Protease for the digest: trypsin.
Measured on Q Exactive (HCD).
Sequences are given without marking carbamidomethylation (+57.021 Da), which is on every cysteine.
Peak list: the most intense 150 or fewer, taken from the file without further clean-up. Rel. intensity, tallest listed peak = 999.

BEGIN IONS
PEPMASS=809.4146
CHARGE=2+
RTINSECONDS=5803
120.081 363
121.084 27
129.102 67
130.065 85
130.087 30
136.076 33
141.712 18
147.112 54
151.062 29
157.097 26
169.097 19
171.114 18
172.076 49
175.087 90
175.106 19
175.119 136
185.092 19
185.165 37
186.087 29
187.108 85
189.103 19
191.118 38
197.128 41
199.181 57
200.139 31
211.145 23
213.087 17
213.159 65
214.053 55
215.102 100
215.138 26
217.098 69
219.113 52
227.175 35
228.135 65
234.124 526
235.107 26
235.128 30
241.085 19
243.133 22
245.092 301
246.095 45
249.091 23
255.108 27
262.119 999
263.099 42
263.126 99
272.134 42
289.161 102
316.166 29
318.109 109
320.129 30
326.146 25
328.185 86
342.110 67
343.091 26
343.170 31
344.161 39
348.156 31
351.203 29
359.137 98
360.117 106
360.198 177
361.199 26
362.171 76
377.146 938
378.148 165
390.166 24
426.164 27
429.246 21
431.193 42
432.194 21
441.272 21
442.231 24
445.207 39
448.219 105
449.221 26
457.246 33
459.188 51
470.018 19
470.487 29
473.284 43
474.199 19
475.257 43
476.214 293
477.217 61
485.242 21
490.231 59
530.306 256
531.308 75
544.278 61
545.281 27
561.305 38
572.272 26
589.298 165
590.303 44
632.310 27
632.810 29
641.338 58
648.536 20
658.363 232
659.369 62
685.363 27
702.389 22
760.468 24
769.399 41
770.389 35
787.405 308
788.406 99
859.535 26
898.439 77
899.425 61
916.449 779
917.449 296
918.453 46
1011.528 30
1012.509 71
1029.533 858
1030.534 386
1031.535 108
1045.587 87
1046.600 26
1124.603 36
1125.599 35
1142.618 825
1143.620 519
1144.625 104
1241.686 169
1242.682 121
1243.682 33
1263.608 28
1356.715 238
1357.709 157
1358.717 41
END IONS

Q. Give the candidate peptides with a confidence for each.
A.
#1 NFDVLIEEQGLANR: 99%

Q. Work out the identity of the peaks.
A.
120.081 imm. F
121.084 imm. F isotope
171.114 int GL
175.119 y1+
185.165 int VL-CO
186.087 int QG
187.108 int DV-CO
199.181 int LI-CO
213.159 int VL
215.102 int DV
215.138 int IE-CO
227.175 int LI
234.124 a2+
235.128 a2+ isotope
243.133 int IE
245.092 b2-NH3+
246.095 b2-NH3+ isotope
262.119 b2+
272.134 y2-NH3+
289.161 y2+
328.185 int DVL
343.170 y3-NH3+
359.137 b3-H2O+
360.117 b3-NH3+
360.198 y3+
361.199 y3+ isotope
362.171 int FDV
377.146 b3+
378.148 b3+ isotope
441.272 int DVLI
448.219 a4+
449.221 a4+ isotope
459.188 b4-NH3+
473.284 y4+
475.257 int FDVL
476.214 b4+
477.217 b4+ isotope
530.306 y5+
531.308 y5+ isotope
561.305 a5+
572.272 b5-NH3+
589.298 b5+
590.303 b5+ isotope
641.338 y6-NH3+
658.363 y6+
659.369 y6+ isotope
702.389 b6+
769.399 y7-H2O+
787.405 y7+
788.406 y7+ isotope
898.439 y8-H2O+
899.425 y8-NH3+
916.449 y8+
917.449 y8+ isotope
918.453 y8+ 2nd isotope
1011.528 y9-H2O+
1012.509 y9-NH3+
1029.533 y9+
1030.534 y9+ isotope
1031.535 y9+ 2nd isotope
1124.603 y10-H2O+
1125.599 y10-H2O+ isotope
1142.618 y10+
1143.620 y10+ isotope
1144.625 y10+ 2nd isotope
1241.686 y11+
1242.682 y11+ isotope
1243.682 y11+ 2nd isotope
1356.715 y12+
1357.709 y12+ isotope
1358.717 y12+ 2nd isotope

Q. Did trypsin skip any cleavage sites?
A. No site was missed.